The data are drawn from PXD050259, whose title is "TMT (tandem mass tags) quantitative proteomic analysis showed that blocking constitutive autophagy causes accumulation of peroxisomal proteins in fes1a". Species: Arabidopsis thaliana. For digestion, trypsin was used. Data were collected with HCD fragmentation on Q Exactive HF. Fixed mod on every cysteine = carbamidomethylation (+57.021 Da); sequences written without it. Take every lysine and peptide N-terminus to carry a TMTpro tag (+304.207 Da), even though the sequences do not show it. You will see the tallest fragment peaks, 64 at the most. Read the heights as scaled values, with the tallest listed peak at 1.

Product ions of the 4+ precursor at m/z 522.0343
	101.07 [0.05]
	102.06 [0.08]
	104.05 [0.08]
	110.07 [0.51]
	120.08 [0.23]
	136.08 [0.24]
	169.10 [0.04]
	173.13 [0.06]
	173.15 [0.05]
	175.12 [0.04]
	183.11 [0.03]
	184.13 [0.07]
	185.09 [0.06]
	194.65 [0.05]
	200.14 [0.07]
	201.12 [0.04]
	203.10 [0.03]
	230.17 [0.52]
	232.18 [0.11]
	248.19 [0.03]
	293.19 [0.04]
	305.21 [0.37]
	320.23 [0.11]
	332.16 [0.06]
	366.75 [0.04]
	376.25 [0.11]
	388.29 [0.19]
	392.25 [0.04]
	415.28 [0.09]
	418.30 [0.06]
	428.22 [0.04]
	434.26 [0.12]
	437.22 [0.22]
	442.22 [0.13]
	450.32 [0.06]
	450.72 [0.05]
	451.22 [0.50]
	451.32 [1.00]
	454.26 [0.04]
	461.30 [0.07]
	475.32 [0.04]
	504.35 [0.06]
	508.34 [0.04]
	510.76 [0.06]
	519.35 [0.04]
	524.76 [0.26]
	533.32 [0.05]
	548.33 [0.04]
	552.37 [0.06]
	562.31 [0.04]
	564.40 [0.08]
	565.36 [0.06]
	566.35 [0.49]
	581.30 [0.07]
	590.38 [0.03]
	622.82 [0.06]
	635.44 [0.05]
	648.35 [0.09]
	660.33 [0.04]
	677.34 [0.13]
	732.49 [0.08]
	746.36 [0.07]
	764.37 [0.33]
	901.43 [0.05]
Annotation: 451.32 [y1]; 566.35 [y2]; 376.25 [b1]; 562.31 [b3]; 677.34 [b4]; 764.37 [b5]; 901.43 [b6]; 451.22 [b6++]; 524.76 [b7++]; 581.30 [b8++]; 660.33 [b10++]; 548.33 [y2-H2O]; 746.36 [b5-H2O]; 442.22 [b6-H2O++]; 622.82 [b9-H2O++]; 173.13 [SL-CO internal]; 183.11 [SL-H2O internal]; 201.12 [SL internal]; 110.07 [H immonium]; 120.08 [F immonium]; 305.21 [intact tag]
First choice: AADDSHFLTGSLDK (99%)
Elemental formula: C79[13C]14H147N19[15N]4O30 | Matched intensity: 57% | Order taken from the database: A2-D3, T9-G10, S11-L12